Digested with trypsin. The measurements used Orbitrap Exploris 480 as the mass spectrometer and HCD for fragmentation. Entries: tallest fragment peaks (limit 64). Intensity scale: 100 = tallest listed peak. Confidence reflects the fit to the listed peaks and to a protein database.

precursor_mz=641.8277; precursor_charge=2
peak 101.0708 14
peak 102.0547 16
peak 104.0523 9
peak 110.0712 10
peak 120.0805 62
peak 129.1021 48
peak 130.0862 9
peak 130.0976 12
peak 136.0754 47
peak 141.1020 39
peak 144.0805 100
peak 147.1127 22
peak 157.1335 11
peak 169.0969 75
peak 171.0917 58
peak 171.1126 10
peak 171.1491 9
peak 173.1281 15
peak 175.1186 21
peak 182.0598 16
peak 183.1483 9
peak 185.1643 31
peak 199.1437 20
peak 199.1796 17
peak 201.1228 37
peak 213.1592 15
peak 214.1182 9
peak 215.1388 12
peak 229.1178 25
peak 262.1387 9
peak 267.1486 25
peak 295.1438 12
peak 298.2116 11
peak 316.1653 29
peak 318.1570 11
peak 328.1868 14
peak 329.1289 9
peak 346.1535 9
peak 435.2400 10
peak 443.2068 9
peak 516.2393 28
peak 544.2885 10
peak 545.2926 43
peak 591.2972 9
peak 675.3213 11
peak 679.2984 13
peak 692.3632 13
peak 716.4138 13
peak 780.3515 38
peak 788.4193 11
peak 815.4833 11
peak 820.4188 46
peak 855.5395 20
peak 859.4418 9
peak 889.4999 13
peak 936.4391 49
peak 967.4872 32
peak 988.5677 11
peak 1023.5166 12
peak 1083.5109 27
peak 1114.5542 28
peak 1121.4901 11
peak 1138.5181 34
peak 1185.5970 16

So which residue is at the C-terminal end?
Lysine (K)

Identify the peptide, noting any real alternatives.
  PAFFGAFPSVDK | 0.99

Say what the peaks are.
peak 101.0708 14 [none]
peak 102.0547 16 [none]
peak 104.0523 9 [none]
peak 110.0712 10 [none]
peak 120.0805 62 [imm F]
peak 129.1021 48 [y1-18]
peak 130.0862 9 [y1-17]
peak 130.0976 12 [none]
peak 136.0754 47 [none]
peak 141.1020 39 [a2]
peak 144.0805 100 [none]
peak 147.1127 22 [y1]
peak 157.1335 11 [none]
peak 169.0969 75 [b2]
peak 171.0917 58 [none]
peak 171.1126 10 [none]
peak 171.1491 9 [none]
peak 173.1281 15 [none]
peak 175.1186 21 [none]
peak 182.0598 16 [none]
peak 183.1483 9 [none]
peak 185.1643 31 [none]
peak 199.1437 20 [none]
peak 199.1796 17 [none]
peak 201.1228 37 [none]
peak 213.1592 15 [none]
peak 214.1182 9 [none]
peak 215.1388 12 [none]
peak 229.1178 25 [none]
peak 262.1387 9 [y2]
peak 267.1486 25 [none]
peak 295.1438 12 [none]
peak 298.2116 11 [none]
peak 316.1653 29 [b3]
peak 318.1570 11 [none]
peak 328.1868 14 [none]
peak 329.1289 9 [none]
peak 346.1535 9 [none]
peak 435.2400 10 [none]
peak 443.2068 9 [none]
peak 516.2393 28 [none]
peak 544.2885 10 [none]
peak 545.2926 43 [y5]
peak 591.2972 9 [b6]
peak 675.3213 11 [none]
peak 679.2984 13 [none]
peak 692.3632 13 [y6]
peak 716.4138 13 [none]
peak 780.3515 38 [none]
peak 788.4193 11 [none]
peak 815.4833 11 [none]
peak 820.4188 46 [y8]
peak 855.5395 20 [none]
peak 859.4418 9 [none]
peak 889.4999 13 [none]
peak 936.4391 49 [none]
peak 967.4872 32 [y9]
peak 988.5677 11 [none]
peak 1023.5166 12 [none]
peak 1083.5109 27 [none]
peak 1114.5542 28 [y10]
peak 1121.4901 11 [none]
peak 1138.5181 34 [none]
peak 1185.5970 16 [y11]

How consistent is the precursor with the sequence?
The computed m/z is 641.8270; the error is therefore +1.1 ppm.

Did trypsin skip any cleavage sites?
No missed sites.

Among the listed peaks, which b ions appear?
b2, b3 and b6.